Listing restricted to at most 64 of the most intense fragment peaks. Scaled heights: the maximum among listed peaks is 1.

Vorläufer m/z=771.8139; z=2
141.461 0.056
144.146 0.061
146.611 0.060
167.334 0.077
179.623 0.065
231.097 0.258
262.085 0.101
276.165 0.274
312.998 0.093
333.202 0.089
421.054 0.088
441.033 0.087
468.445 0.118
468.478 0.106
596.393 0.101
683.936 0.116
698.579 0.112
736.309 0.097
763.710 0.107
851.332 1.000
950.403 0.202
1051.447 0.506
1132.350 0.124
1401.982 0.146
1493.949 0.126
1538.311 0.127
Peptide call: TENM(ox)TVDETDDTR - confident, 99%
PTMs: oxidation on M4
Formula: C58H95N17O30S
Theoretical neutral mass: 1541.6151 Da
Error: -1.2 ppm
Cleavages seen: 6 of 12
Measured neutral mass: 1541.613 Da
Order not shown by the fragments: T1-E2, N3-M4, E8-D11, T12-R13
Ion assignments: 276.165 y2+; 736.309 y6+; 851.332 y7+; 950.403 y8+; 1051.447 y9+; 231.097 b2+; 262.085 internal-NM(ox)

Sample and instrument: Species of origin: Arabidopsis thaliana. The sample: strain: Col-0; extract: anti-YFP co-immunoprecipitate. Proteins were proteolysed with trypsin. The mass spectrometer used for acquisition was Q Exactive. Where isotope peaks gave a fragment's charge, it was converted to its singly charged m/z.